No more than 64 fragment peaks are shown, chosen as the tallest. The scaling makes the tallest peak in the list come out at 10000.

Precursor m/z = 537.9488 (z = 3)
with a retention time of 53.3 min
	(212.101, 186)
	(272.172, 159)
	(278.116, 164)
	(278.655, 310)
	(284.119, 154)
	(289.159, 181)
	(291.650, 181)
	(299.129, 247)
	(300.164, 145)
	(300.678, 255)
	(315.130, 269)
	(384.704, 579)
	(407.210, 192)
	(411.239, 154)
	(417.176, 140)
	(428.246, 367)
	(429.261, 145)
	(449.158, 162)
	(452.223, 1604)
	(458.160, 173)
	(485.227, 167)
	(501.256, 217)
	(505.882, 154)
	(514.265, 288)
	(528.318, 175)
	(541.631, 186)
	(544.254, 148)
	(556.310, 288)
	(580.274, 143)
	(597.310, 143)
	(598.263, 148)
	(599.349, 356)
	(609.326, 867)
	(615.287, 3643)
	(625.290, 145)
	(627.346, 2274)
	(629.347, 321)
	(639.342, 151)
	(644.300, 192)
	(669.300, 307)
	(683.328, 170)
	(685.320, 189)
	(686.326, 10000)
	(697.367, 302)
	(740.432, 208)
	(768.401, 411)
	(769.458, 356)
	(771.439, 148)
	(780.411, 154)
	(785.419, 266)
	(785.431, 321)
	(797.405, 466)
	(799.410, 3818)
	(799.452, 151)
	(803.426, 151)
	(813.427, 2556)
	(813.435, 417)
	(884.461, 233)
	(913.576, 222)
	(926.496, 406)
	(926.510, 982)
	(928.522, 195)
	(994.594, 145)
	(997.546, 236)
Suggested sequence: KIGEQAWIAYYNR, very strong, 99%
PTMs: none
Elemental formula: C75H110N20O20
Precursor mass error: +2.5 ppm
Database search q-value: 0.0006
Specificity: one end was not made by the enzyme
Stretches of unproven order: K1-E4, N12-R13
Peak assignments:
	(212.101, 186) (?)
	(272.172, 159) (?)
	(278.116, 164) (internal-YN)
	(278.655, 310) (b5^2)
	(284.119, 154) (?)
	(289.159, 181) (y2)
	(291.650, 181) (?)
	(299.129, 247) (?)
	(300.164, 145) (?)
	(300.678, 255) (?)
	(315.130, 269) (internal-GEQ)
	(384.704, 579) (?)
	(407.210, 192) (b7^2)
	(411.239, 154) (?)
	(417.176, 140) (?)
	(428.246, 367) (b4)
	(429.261, 145) (?)
	(449.158, 162) (?)
	(452.223, 1604) (y3)
	(458.160, 173) (?)
	(485.227, 167) (?)
	(501.256, 217) (?)
	(505.882, 154) (?)
	(514.265, 288) (?)
	(528.318, 175) (?)
	(541.631, 186) (?)
	(544.254, 148) (?)
	(556.310, 288) (b5)
	(580.274, 143) (?)
	(597.310, 143) (?)
	(598.263, 148) (y4-NH3)
	(599.349, 356) (a6)
	(609.326, 867) (b6-H2O)
	(615.287, 3643) (y4)
	(625.290, 145) (?)
	(627.346, 2274) (b6)
	(629.347, 321) (?)
	(639.342, 151) (?)
	(644.300, 192) (?)
	(669.300, 307) (y5-NH3)
	(683.328, 170) (?)
	(685.320, 189) (?)
	(686.326, 10000) (y5)
	(697.367, 302) (?)
	(740.432, 208) (?)
	(768.401, 411) (?)
	(769.458, 356) (?)
	(771.439, 148) (?)
	(780.411, 154) (?)
	(785.419, 266) (?)
	(785.431, 321) (a7)
	(797.405, 466) (?)
	(799.410, 3818) (y6)
	(799.452, 151) (?)
	(803.426, 151) (?)
	(813.427, 2556) (b7)
	(813.435, 417) (?)
	(884.461, 233) (?)
	(913.576, 222) (?)
	(926.496, 406) (?)
	(926.510, 982) (b8)
	(928.522, 195) (?)
	(994.594, 145) (?)
	(997.546, 236) (b9)

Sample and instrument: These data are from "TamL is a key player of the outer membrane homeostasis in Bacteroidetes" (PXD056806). The biological material was derived from Flavobacterium johnsoniae. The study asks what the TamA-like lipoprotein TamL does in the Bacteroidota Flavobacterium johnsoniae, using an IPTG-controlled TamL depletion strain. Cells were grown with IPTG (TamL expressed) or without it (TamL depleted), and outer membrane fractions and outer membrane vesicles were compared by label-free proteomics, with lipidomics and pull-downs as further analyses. Outer membrane or OMV proteins digested by FASP with trypsin; nanoLC (C18 Aurora 25 cm, 60 min gradient) on timsTOF Pro with DDA-PASEF. Sample details: medium: CYE medium. Enzyme: trypsin. MS instrument: timsTOF Pro.